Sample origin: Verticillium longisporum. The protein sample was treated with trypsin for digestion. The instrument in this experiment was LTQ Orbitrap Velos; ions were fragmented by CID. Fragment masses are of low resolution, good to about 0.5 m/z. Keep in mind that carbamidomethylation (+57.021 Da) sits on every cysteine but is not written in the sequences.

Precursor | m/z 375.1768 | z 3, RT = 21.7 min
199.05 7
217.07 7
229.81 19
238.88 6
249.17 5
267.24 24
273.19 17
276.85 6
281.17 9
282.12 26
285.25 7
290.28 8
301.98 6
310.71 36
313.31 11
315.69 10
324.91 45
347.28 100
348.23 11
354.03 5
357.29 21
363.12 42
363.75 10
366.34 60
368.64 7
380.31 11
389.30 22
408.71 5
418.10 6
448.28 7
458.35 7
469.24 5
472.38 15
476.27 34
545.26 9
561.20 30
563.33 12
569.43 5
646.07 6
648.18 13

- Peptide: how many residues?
  It contains 9 residues.

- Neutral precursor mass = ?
  1122.509 Da = 3 × (m/z − 1.00728).

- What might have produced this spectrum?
  1) FHYISEGDR - 99%

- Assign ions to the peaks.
  * 347.28 = y3
* 324.91 = b5^2
* 476.27 = y4
* 561.20 = b4
* 282.12 = y5^2
* 267.24 = b2-H2O
* 389.30 = b6^2
* 229.81 = y4-H2O^2
* 273.19 = y2-NH3 or y5-H2O^2
* 648.18 = b5
* 563.33 = y5
* 380.31 = b6-H2O^2
* 315.69 = b5-H2O^2
* 281.17 = b4^2
* 290.28 = y2
* 448.28 = b3
* 285.25 = b2
* 238.88 = y4^2

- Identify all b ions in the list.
  b2, b3, b4, b5 and b6.

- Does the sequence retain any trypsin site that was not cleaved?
  None present.